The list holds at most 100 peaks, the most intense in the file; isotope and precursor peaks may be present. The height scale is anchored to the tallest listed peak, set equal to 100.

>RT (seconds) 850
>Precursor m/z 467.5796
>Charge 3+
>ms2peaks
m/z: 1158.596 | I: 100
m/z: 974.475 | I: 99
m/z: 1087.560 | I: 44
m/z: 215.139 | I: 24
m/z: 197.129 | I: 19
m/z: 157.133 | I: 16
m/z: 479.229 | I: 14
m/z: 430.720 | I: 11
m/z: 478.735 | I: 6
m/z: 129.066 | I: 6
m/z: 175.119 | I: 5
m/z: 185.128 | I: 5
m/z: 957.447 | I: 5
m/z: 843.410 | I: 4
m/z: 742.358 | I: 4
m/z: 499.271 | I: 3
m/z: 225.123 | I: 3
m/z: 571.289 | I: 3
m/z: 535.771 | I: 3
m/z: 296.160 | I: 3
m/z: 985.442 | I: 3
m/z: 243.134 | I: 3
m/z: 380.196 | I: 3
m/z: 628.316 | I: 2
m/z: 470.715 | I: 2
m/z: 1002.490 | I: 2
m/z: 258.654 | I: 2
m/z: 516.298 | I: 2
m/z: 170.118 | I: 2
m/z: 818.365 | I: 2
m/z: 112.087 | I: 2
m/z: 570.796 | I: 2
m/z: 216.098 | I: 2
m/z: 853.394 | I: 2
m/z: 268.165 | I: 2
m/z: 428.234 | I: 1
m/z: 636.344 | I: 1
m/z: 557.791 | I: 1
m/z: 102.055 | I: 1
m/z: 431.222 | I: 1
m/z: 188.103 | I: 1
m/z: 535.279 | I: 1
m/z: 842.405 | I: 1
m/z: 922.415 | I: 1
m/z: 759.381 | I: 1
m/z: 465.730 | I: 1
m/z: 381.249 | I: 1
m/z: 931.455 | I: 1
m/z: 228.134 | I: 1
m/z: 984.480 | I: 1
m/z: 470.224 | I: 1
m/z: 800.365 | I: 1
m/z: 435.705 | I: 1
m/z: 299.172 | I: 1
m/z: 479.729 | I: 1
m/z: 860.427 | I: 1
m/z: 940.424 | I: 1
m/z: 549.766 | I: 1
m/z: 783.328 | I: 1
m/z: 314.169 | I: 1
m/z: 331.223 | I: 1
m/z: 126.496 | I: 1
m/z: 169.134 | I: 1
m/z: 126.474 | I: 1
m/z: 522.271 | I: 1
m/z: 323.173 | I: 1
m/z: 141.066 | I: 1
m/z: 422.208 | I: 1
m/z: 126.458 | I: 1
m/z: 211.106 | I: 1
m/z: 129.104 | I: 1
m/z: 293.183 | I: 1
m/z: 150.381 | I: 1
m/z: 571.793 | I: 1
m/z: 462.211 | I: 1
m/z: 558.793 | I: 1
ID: EIAINTNEANRR
Confidence in the match: very high
Elemental formula: C56H97N21O21
Monoisotopic mass: 1399.7168 Da
Explained intensity: 88%
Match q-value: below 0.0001
Protein match: T-complex protein 1 subunit eta (SMACR_06061, A0A8S8ZLD2)
Measured neutral mass: 1399.717 Da
Stretches of unproven order: A9-N10
Explained peaks: 102.055 is a1, 112.087 is imm. R-NH3, 157.133 is int. IA-CO, 175.119 is y1, 185.128 is int. IA, 188.103 is int. NT-CO, 215.139 is a2, 216.098 is int. NT, 225.123 is b2-H2O, 228.134 is int. IN, 243.134 is b2, 258.654 is y4++, 296.160 is b3-H2O, 299.172 is int. AIN, 314.169 is b3, 323.173 is y5++, 331.223 is y2, 380.196 is y6++, 422.208 is y7-NH3++, 428.234 is y3-NH3, 430.720 is y7++, 431.222 is y7++ M+1, 478.735 is y8-H2O++, 479.229 is y8-NH3++, 479.729 is y8-NH3++ M+1, 499.271 is y4-NH3, 516.298 is y4, 535.279 is y9-H2O++, 535.771 is y9-NH3++, 570.796 is y10-H2O++, 571.289 is y10-NH3++, 571.793 is y10-NH3++ M+1, 628.316 is y5-NH3, 636.344 is y11++, 742.358 is y6-NH3, 759.381 is y6, 843.410 is y7-NH3, 860.427 is y7, 957.447 is y8-NH3, 974.475 is y8, 1087.560 is y9, 1158.596 is y10

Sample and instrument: Organism: Sordaria macrospora. Recorded for this sample: strain: R19027 (wild type); genotype: wild type; genome: PRJNA391581; material: mycelium; time: 7 days; medium: BMM liquid medium; method: trypsin digestion, pH 8. Digestion: trypsin.